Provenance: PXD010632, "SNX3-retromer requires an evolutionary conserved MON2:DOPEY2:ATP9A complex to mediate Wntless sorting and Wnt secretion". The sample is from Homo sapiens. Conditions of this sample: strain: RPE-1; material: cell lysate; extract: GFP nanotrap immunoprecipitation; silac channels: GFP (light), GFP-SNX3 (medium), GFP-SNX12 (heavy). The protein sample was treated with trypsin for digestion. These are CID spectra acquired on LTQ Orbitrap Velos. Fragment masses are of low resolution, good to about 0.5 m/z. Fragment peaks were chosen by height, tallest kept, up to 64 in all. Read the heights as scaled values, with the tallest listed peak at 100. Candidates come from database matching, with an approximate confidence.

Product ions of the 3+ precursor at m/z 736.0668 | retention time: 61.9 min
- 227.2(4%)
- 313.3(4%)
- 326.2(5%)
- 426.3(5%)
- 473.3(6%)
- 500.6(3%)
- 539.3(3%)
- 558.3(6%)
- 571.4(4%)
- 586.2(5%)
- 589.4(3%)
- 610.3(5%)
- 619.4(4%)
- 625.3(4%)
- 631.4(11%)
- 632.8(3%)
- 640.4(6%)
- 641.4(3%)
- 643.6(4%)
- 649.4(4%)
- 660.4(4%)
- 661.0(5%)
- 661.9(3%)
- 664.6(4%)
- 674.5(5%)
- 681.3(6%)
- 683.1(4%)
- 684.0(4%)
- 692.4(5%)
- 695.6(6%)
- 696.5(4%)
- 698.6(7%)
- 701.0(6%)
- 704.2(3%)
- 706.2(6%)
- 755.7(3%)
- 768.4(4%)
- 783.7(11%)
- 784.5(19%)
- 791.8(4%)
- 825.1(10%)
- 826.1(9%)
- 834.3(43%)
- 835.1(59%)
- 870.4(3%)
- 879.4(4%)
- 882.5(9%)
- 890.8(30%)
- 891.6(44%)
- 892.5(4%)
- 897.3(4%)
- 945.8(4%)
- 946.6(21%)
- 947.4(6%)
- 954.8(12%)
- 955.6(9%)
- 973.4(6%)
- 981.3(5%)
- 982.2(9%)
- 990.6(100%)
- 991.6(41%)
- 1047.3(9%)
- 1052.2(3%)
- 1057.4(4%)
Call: ILAQITGTEHLK[Label:2H(4)]ESEADNTK[Label:2H(4)]
Match probability: 99%
Other candidates: none
PTMs: a SILAC label on K12 and a SILAC label on K20
Elemental formula: C93H148[2H]8N26O35
Mass error: +2.6 ppm
Share of listed intensity explained: 36%
Bond coverage: 10 of 19
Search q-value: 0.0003
From protein: PDZ and LIM domain protein 5 (PDLIM5, Q96HC4)
Residues: 285-304
Taxon: Homo sapiens
Observed mass: 2205.179 Da
Residues the ladder does not order: G7-L11, E15-K20
Annotation: 990.6 is y_18^2+, 834.3 is y_15^2+, 890.8 is y_16^2+, 954.8 is y_17^2+, 783.7 is y_14^2+, 1047.3 is y_19^2+, 681.3 is y_6, 426.3 is b_4, 879.4 is y_8-18, 768.4 is y_7, 227.2 is b_2, 897.3 is y_8, 539.3 is b_5, 589.4 is b_11^2+